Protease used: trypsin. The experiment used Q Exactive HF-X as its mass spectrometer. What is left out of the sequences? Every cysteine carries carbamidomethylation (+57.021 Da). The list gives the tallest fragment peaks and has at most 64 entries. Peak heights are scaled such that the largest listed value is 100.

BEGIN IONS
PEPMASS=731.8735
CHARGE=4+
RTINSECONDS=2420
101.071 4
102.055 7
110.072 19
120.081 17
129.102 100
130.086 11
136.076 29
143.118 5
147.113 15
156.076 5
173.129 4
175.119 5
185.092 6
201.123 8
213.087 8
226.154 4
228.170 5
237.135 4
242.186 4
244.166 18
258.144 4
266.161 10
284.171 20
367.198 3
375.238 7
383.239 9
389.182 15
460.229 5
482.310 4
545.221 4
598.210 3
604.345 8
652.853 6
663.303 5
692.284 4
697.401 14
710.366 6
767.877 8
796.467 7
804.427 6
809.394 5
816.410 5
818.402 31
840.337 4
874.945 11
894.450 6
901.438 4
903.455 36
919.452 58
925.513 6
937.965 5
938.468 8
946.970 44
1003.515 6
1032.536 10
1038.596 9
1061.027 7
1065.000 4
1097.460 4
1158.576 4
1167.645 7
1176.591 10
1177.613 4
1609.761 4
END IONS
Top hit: KVFTQEADLSGITDDHELEVSQVVHK (secure, 99%)
Calculated monoisotopic mass: 2923.4563 Da
Explained intensity: 81%
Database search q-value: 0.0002
Precursor neutral mass: 2923.465 Da
Residues the ladder does not order: K1-V2, T4-Q5, S21-Q22
Labelled peaks: y1-H2O = 129.102; b8 = 919.452; y17++ = 946.970; y16++ = 903.455; y14++ = 818.402; y2 = 284.171; Imm-H = 110.072; Imm-F = 120.081; y1 = 147.113; y6 = 697.401; y1-NH3 = 130.086; y15++ = 874.945; b11 = 1176.591; y7+++ = 266.161; b9 = 1032.536; y3 = 383.239; y9 = 1038.596; int. LS = 201.123; y13++ = 767.877; b5 = 604.345; y17-NH3++ = 938.468; b3 = 375.238; Imm-E = 102.055; y7 = 796.467; y19++ = 1061.027; y10 = 1167.645; y8 = 925.513; y18++ = 1003.515; y16-H2O++ = 894.450; b7 = 804.427; y12++ = 710.366; y11++ = 652.853; b8++ = 460.229; y17-H2O++ = 937.965; y14-H2O++ = 809.394; b2 = 228.170; y4 = 482.310; b19++ = 1065.000; int. LS-CO = 173.129; b11-H2O = 1158.576; b8-H2O = 901.438; int. LSG = 258.144; Imm-Q = 101.071; int. VH = 237.135; b6++ = 367.198